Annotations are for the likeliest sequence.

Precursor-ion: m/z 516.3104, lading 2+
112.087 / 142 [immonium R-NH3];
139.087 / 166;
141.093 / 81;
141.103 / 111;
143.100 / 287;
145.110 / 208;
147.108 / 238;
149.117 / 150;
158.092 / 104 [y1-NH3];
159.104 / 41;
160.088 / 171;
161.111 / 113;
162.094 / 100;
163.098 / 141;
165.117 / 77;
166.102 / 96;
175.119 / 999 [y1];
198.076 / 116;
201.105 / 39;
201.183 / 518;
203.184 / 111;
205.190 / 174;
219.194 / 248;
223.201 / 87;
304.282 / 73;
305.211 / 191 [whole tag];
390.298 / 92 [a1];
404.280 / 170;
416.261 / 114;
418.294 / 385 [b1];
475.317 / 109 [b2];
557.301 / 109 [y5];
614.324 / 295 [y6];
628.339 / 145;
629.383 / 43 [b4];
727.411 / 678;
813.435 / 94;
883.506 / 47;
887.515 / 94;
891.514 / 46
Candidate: [iTRAQ8plex]-LGPGLDR (90%)
Mods: an iTRAQ 8-plex tag on the N-terminus
Monoisotopic mass: 1030.6078 Da
Error: -1.5 ppm
Backbone bonds with an ion: 4 of 6
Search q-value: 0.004
From protein: Heterogeneous nuclear ribonucleoprotein M (A0A3Q1FUW1)
Neutral mass: 1030.606 Da
Order not shown by the fragments: P3-G4, L5-D6

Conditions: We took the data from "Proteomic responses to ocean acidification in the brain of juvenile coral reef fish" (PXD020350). This sample is of Acanthochromis polyacanthus origin. Sample details: material: whole brain; time: juvenile, 5 weeks old; extract: protein, tryptic peptides, SCX fractionated; mixed channels: control and elevated CO2 (short-term, long-term, inter-generational) for sensitive and tolerant parental phenotypes. The protease used was trypsin. Instrument for these spectra: Q Exactive HF.